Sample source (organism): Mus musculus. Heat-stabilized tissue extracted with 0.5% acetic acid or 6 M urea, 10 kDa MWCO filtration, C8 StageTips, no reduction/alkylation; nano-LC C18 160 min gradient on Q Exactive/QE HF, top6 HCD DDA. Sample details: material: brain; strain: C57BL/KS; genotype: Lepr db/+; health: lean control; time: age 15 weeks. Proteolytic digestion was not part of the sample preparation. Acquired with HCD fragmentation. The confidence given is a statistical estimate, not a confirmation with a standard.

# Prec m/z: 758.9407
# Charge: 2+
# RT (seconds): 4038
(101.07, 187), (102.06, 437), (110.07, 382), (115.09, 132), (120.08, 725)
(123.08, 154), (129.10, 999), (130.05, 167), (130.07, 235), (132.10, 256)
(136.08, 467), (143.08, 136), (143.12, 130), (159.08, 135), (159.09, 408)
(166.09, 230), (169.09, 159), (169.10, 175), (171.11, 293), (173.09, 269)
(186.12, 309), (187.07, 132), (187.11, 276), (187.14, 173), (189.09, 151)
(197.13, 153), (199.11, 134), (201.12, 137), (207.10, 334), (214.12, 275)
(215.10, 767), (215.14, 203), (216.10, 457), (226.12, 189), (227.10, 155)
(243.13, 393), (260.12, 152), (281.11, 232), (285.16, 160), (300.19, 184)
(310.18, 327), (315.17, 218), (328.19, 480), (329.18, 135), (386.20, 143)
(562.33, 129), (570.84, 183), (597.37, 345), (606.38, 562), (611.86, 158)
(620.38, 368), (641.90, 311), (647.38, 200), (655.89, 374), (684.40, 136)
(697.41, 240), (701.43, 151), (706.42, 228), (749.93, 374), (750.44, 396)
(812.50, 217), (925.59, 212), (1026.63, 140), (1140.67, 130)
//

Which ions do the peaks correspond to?
215.10 b2+ | 328.19 b3+ | 750.44 p-H2O++ isotope | 749.93 p-H2O++ | 655.89 b12++ | 620.38 b11++ | 597.37 b5+ | 207.10 y2+ | 310.18 b3-H2O+ | 187.11 a2+ | 697.41 b13-H2O++ | 706.42 b13++ | 315.17 int(TNV) | 812.50 b7+ | 925.59 b8+ | 647.38 b12-NH3++ | 300.19 a3+ | 570.84 b10++ | 285.16 int(NVA) | 611.86 b11-NH3++ | 260.12 y3-H2O+ | 189.09 y2-H2O+ | 386.20 int(TNVA) | 1026.63 b9+ | 684.40 b6+ | 329.18 int(LTN) | 1140.67 b10+ | 562.33 b10-NH3++

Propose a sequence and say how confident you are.
[Acetyl]-ATLLRSKLTNVATS
Posterior probability: 99%